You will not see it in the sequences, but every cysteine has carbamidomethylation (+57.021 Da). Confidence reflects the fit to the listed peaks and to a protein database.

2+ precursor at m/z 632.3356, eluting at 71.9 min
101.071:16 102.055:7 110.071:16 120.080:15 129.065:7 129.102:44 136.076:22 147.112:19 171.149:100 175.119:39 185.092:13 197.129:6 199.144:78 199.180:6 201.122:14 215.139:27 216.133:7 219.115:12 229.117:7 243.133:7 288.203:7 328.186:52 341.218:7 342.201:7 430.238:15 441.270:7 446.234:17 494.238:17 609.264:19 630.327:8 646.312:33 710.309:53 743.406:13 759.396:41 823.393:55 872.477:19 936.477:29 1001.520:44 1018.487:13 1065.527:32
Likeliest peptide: VVEILTDM(ox)TAR - confident, 99%
Modifications: oxidation on M8; Molecular formula: C53H94N14O19S; Error: +2.1 ppm; Bond coverage: 7 of 10; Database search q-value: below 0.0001; From protein: Growth factor receptor-bound protein 10 (Grb10, Q60760); Organism: Mus musculus; Order not fixed by the main ion series: M8-A10
Annotation: 171.149 a2, 199.144 b2, 823.393 y7, 710.309 y6, 328.186 b3, 1001.520 y9-CH4SO, 759.396 y7-CH4SO, 175.119 y1, 646.312 y6-CH4SO, 1065.527 y9, 936.477 y8, 215.139 int. LT, 609.264 y5, 872.477 y8-CH4SO, 494.238 y4, 430.238 y4-CH4SO, 201.122 int. VE-CO, 229.117 int. VE, 102.055 E immonium, 441.270 b4, 342.201 int. VEI, 243.133 int. EI, 197.129 int. LT-H2O

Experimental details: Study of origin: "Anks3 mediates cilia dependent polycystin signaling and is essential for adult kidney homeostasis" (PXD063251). The specimen is from Mus musculus. Sample conditions: strain: Pkd1 flox/flox; Pax8rtTA; TetOCre; material: primary kidney cell culture; extract: anti-Anks3 immunoprecipitate, 75 kDa gel band. The proteins were cleaved with trypsin. Recorded on Q Exactive Plus.